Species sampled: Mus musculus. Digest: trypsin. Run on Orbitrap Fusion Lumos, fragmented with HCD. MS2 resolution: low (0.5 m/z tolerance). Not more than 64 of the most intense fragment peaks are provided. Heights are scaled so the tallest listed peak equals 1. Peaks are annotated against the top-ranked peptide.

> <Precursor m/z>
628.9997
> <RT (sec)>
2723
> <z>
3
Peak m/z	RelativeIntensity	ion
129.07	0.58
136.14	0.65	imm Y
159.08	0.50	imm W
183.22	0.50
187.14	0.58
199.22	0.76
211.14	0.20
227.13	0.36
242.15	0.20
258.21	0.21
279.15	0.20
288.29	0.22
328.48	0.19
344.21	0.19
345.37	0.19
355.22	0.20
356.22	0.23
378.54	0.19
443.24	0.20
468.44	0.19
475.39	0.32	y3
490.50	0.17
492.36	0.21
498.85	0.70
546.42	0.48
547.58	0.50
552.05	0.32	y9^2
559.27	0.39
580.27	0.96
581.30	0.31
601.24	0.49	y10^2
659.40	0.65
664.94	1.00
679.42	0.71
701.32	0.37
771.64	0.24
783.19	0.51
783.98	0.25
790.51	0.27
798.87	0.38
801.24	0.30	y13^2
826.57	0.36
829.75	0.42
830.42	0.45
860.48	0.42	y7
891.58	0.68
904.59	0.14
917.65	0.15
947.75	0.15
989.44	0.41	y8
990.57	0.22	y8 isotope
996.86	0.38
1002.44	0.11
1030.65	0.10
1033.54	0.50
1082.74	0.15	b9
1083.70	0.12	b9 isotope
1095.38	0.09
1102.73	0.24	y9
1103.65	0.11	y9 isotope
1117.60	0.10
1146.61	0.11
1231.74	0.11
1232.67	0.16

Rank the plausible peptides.
QRNWVVLEGLNTHYR
Match confidence: very high, 99%
Next best: none found

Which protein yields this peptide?
Large ribosomal subunit protein uL24m (Mrpl24, Q9CQ06), residues 82 to 96.

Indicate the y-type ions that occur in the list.
y3, y7, y8, y9, y10 and y13.